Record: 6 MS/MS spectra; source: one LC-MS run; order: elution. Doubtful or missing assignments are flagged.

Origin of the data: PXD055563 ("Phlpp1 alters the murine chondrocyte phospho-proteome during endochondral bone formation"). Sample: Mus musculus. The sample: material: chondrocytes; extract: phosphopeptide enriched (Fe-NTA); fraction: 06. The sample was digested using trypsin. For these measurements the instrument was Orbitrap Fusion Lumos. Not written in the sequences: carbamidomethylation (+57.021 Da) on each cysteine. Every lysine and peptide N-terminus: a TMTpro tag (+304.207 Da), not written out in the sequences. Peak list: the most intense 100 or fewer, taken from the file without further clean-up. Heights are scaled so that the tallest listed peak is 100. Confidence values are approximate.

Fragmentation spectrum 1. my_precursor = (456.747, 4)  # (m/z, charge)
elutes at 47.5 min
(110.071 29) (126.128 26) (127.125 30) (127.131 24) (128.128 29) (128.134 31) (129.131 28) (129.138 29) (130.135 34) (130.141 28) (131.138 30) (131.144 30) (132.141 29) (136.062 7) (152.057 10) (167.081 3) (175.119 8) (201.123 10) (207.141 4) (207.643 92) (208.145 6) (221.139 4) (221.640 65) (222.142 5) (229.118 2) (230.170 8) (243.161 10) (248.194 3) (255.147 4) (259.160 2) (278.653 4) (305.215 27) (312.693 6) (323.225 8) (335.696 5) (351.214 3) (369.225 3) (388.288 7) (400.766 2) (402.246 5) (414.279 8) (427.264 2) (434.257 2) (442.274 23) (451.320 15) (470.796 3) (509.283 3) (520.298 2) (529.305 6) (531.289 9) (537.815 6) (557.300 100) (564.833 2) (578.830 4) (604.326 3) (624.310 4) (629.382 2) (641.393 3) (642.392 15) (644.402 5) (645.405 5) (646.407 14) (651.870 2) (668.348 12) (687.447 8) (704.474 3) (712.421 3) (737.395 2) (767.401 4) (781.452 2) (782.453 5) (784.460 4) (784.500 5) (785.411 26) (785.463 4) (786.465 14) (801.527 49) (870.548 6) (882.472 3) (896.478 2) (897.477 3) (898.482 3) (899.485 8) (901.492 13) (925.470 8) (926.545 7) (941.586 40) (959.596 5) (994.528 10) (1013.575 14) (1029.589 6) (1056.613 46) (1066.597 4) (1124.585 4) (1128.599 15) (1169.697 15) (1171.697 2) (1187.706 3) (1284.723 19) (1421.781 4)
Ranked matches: {"HDLDAS[Phospho]PPRK": "99%"}
Peaks accounted for: 110.07 = Imm-H, 126.13 = reporter, 127.13 = reporter, 127.13 = reporter, 128.13 = reporter, 128.13 = reporter, 129.13 = reporter, 129.14 = reporter, 130.14 = reporter, 130.14 = reporter, 131.14 = reporter, 131.14 = reporter, 132.14 = reporter, 201.12 = internal DL-CO, 221.64 = b_1(2+), 222.14 = b_1(2+) M+1, 229.12 = internal DL, 305.22 = whole tag, 335.70 = b_3(2+), 351.21 = internal PPR, 414.28 = a_1, 442.27 = b_1, 451.32 = y_1, 529.31 = a_2, 557.30 = b_2, 642.39 = a_3, 687.45 = y_3-NH3, 704.47 = y_3, 767.40 = b_4-H2O, 784.50 = y_4-NH3, 785.41 = b_4, 801.53 = y_4, 870.55 = y_5-H3PO4, 925.47 = b_6-H3PO4, 941.59 = y_6-H3PO4, 1056.61 = y_7-H3PO4, 1169.70 = y_8-H3PO4, 1284.72 = y_9-H3PO4

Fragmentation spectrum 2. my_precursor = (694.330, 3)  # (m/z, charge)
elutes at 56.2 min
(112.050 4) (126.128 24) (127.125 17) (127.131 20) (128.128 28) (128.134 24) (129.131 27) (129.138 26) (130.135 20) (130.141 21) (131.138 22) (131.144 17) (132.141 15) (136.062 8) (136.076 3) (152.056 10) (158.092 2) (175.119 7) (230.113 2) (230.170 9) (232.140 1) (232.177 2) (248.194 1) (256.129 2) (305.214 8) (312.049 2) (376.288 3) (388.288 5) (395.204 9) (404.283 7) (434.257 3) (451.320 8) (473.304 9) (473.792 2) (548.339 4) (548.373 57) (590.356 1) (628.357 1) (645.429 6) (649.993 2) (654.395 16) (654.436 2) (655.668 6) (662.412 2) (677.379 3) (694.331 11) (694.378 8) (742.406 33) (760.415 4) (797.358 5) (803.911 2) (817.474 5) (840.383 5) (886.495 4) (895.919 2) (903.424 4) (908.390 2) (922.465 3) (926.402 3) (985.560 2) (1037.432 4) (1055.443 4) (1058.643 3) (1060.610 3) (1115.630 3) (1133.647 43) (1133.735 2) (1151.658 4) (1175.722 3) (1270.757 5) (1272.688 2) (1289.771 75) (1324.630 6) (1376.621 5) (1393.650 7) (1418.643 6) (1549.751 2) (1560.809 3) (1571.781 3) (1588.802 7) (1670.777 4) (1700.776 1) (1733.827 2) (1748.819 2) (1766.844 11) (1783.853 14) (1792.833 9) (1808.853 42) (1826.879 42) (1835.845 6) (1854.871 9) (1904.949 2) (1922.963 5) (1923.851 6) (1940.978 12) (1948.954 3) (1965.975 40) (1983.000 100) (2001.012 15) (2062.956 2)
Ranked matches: {"ERS[Phospho]LREESWEYGR": "90%"}
Peaks accounted for: 126.13 = reporter, 127.13 = reporter, 127.13 = reporter, 128.13 = reporter, 128.13 = reporter, 129.13 = reporter, 129.14 = reporter, 130.14 = reporter, 130.14 = reporter, 131.14 = reporter, 131.14 = reporter, 132.14 = reporter, 136.08 = Imm-Y, 158.09 = y_1-NH3, 175.12 = y_1, 232.14 = y_2, 305.21 = whole tag, 395.20 = y_3, 434.26 = b_1, 590.36 = b_2, 694.33 = prec(3+), 797.36 = y_6, 908.39 = y_7-H2O, 926.40 = y_7, 1037.43 = y_8-H2O, 1055.44 = y_8, 1324.63 = y_10, 1393.65 = y_11-H3PO4, 1549.75 = y_12-H3PO4, 1588.80 = b_10-H3PO4

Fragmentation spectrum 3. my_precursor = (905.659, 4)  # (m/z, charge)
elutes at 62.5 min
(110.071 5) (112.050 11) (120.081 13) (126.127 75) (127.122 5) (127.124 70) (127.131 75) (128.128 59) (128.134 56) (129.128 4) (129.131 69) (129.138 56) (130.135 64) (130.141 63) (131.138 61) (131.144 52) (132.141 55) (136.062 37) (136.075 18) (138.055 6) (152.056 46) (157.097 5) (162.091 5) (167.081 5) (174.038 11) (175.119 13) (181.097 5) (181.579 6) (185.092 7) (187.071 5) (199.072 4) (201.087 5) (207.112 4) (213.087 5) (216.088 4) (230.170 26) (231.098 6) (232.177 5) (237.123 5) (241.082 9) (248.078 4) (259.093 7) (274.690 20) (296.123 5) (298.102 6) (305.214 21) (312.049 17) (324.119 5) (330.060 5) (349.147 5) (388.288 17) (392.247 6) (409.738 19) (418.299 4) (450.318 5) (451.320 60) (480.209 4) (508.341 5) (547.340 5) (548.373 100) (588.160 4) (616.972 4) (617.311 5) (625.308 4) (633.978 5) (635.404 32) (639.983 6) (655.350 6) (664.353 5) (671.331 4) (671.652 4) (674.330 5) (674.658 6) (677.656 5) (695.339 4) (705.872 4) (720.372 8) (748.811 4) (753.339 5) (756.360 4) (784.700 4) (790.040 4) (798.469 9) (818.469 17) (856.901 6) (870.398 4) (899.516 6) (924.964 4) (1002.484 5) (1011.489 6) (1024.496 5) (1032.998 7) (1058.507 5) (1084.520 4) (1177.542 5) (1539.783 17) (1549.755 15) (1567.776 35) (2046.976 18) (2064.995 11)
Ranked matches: {"IERDS[Phospho]REHEEPTTS[Phospho]EMAEETYSPK": "40%", "IERDS[Phospho]REHEEPT[Phospho]TSEMAEETYSPK": "20%", "IERDS[Phospho]REHEEPTT[Phospho]SEMAEETYSPK": "20%"}
Peaks accounted for under the best match: 110.07 = Imm-H, 126.13 = reporter, 127.12 = reporter, 127.12 = reporter, 127.13 = reporter, 128.13 = reporter, 128.13 = reporter, 129.13 = reporter, 129.13 = reporter, 129.14 = reporter, 130.14 = reporter, 130.14 = reporter, 131.14 = reporter, 131.14 = reporter, 132.14 = reporter, 136.08 = Imm-Y, 274.69 = y_2(2+), 305.21 = whole tag, 409.74 = b_4(2+), 418.30 = b_1, 451.32 = y_1, 547.34 = b_2, 548.37 = y_2, 635.40 = y_3, 655.35 = b_8-H3PO4(2+), 671.33 = y_9-H2O(2+), 695.34 = b_8-H2O(2+), 798.47 = y_4, 818.47 = b_4, 899.52 = y_5, 1567.78 = b_10-H3PO4

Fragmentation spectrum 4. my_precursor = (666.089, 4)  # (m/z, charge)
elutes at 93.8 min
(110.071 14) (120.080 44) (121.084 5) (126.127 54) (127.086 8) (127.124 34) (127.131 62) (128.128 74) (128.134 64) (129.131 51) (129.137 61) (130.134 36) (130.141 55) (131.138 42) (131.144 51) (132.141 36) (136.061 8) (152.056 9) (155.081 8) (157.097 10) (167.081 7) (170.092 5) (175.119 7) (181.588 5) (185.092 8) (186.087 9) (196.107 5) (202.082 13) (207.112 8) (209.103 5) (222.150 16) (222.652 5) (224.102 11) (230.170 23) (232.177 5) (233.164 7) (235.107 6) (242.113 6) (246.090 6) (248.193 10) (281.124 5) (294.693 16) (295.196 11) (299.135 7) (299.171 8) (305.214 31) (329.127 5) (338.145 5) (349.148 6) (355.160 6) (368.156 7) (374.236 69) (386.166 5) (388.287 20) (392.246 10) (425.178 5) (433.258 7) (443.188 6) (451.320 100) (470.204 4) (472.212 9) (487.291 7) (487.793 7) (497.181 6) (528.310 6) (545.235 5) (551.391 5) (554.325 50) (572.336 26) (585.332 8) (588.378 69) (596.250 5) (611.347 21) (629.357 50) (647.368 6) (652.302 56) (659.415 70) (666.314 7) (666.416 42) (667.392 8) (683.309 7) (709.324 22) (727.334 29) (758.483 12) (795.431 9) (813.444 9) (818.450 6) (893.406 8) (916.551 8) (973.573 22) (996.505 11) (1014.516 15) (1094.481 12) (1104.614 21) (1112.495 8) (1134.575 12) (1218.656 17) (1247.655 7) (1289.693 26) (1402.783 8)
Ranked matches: {"S[Phospho]PTGPSNSFLANMGGTVAHK": "99%"}
Peaks accounted for: 110.07 = Imm-H, 120.08 = Imm-F, 121.08 = Imm-F M+1, 126.13 = reporter, 127.09 = internal GP-CO, 127.12 = reporter, 127.13 = reporter, 128.13 = reporter, 128.13 = reporter, 129.13 = reporter, 129.14 = reporter, 130.13 = reporter, 130.14 = reporter, 131.14 = reporter, 131.14 = reporter, 132.14 = reporter, 155.08 = internal GP, 157.10 = internal PS-CO, 167.08 = internal PS-H2O, 185.09 = internal PS, 186.09 = internal AN, 202.08 = internal SN, 207.11 = internal SF-CO, 209.10 = internal AH, 224.10 = internal GPS-H2O, 235.11 = internal SF, 242.11 = internal GPS, 246.09 = internal NM, 281.12 = internal PSN-H2O, 294.69 = y_2(2+), 295.20 = y_2(2+) M+1, 299.14 = internal PSN, 299.17 = internal LAN, 305.21 = whole tag, 349.15 = internal NSF, 386.17 = internal PSNS, 451.32 = y_1, 472.21 = b_1, 487.29 = y_7(2+), 487.79 = y_7(2+) M+1, 572.34 = b_3-H3PO4, 588.38 = y_2, 629.36 = b_4-H3PO4, 652.30 = b_3-H2O, 659.42 = y_3, 709.32 = b_4-H2O, 727.33 = b_4, 758.48 = y_4, 813.44 = b_6-H3PO4, 893.41 = b_6-H2O, 916.55 = y_6, 973.57 = y_7, 1014.52 = b_8-H3PO4, 1094.48 = b_8-H2O, 1104.61 = y_8, 1112.50 = b_8, 1218.66 = y_9, 1289.69 = y_10, 1402.78 = y_11

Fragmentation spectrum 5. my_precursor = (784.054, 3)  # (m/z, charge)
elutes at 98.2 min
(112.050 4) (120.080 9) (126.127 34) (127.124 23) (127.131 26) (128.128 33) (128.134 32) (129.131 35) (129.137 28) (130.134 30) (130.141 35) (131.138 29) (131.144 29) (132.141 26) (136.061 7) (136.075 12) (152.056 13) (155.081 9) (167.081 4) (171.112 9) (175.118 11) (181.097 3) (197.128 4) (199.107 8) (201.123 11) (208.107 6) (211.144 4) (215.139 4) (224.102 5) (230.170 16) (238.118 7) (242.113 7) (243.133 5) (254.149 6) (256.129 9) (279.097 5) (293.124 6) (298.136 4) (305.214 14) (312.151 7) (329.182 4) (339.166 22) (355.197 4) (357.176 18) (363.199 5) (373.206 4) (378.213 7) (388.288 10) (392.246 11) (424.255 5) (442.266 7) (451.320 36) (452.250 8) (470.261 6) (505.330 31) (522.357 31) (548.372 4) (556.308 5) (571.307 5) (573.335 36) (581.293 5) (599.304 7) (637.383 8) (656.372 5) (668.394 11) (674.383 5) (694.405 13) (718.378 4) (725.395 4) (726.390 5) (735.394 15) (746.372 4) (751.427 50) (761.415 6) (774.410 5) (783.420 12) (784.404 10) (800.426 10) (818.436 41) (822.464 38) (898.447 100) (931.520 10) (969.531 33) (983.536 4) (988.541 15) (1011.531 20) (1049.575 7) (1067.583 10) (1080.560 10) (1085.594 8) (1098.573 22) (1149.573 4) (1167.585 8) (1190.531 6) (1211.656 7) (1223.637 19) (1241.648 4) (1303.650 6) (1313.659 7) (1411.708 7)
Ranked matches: {"SIYDDISS[Phospho]PGLGSTPLTSR": "95%"}
Peaks accounted for: 126.13 = reporter, 127.12 = reporter, 127.13 = reporter, 128.13 = reporter, 128.13 = reporter, 129.13 = reporter, 129.14 = reporter, 130.13 = reporter, 130.14 = reporter, 131.14 = reporter, 131.14 = reporter, 132.14 = reporter, 136.08 = Imm-Y, 175.12 = y_1, 305.21 = whole tag, 329.18 = y_6-NH3(2+), 363.20 = y_3, 392.25 = b_1, 505.33 = b_2, 556.31 = y_5-NH3, 573.34 = y_5, 656.37 = y_6-H2O, 668.39 = b_3, 674.38 = y_6, 761.42 = y_7, 800.43 = y_8-H2O, 818.44 = y_8, 898.45 = b_5, 931.52 = y_9, 983.54 = a_6, 988.54 = y_10, 1011.53 = b_6, 1067.58 = y_11-H2O, 1080.56 = b_7-H2O, 1085.59 = y_11, 1098.57 = b_7, 1167.59 = b_8-H3PO4, 1241.65 = y_13-H3PO4

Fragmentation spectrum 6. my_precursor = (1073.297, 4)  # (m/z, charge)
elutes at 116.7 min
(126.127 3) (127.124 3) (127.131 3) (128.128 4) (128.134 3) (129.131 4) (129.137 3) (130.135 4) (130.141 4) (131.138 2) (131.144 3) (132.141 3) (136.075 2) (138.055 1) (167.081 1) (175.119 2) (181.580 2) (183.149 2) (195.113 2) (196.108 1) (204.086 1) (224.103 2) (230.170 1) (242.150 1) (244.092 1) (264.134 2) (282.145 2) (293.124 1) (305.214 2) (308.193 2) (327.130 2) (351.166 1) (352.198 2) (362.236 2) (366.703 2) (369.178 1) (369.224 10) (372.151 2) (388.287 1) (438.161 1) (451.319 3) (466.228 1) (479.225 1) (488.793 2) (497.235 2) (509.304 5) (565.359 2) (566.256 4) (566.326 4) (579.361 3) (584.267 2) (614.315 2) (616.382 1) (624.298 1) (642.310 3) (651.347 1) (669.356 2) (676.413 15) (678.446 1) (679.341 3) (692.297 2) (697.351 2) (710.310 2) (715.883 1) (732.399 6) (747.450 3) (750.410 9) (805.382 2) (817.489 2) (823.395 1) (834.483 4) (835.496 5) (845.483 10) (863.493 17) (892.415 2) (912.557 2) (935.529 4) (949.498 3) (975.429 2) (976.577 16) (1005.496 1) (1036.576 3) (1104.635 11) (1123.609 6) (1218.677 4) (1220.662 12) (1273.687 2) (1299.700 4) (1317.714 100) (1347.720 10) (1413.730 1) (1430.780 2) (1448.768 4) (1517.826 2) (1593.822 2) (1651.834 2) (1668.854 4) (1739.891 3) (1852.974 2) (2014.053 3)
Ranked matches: {"GFGPSILQNETYGAILSGS[Phospho]PPSSQSIPPSTTSAPPLPPR": "65%", "GFGPSILQNETYGAILS[Phospho]GSPPSSQSIPPSTTSAPPLPPR": "20%", "GFGPSILQNETYGAILSGSPPS[Phospho]SQSIPPSTTSAPPLPPR": "5%", "GFGPSILQNETYGAILSGSPPSS[Phospho]QSIPPSTTSAPPLPPR": "5%"}
Peaks accounted for under the best match: 126.13 = reporter, 127.12 = reporter, 127.13 = reporter, 128.13 = reporter, 128.13 = reporter, 129.13 = reporter, 129.14 = reporter, 130.14 = reporter, 130.14 = reporter, 131.14 = reporter, 131.14 = reporter, 132.14 = reporter, 136.08 = Imm-Y, 175.12 = y_1, 195.11 = internal PP, 242.15 = internal LQ, 244.09 = internal NE, 264.13 = internal PPS-H2O, 282.15 = internal PPS, 305.21 = whole tag, 352.20 = y_3-NH3, 362.24 = b_1, 369.18 = internal PPSS, 369.22 = y_3, 372.15 = internal QNE, 497.24 = internal PPSSQ, 509.30 = b_2, 566.33 = b_3, 579.36 = y_5, 584.27 = internal PPSSQS, 676.41 = y_6, 732.40 = b_5-H2O, 747.45 = y_7, 750.41 = b_5, 834.48 = y_8, 835.50 = a_6, 845.48 = b_6-H2O, 863.49 = b_6, 935.53 = y_9, 976.58 = b_7, 1036.58 = y_10, 1104.64 = b_8, 1123.61 = y_11, 1218.68 = b_9, 1220.66 = y_12, 1299.70 = y_13-H2O, 1317.71 = y_13, 1347.72 = b_10, 1448.77 = b_11, 1517.83 = y_15, 1593.82 = b_12-H2O, 1651.83 = b_13-NH3, 1668.85 = b_13, 1739.89 = b_14, 1852.97 = b_15, 2014.05 = y_20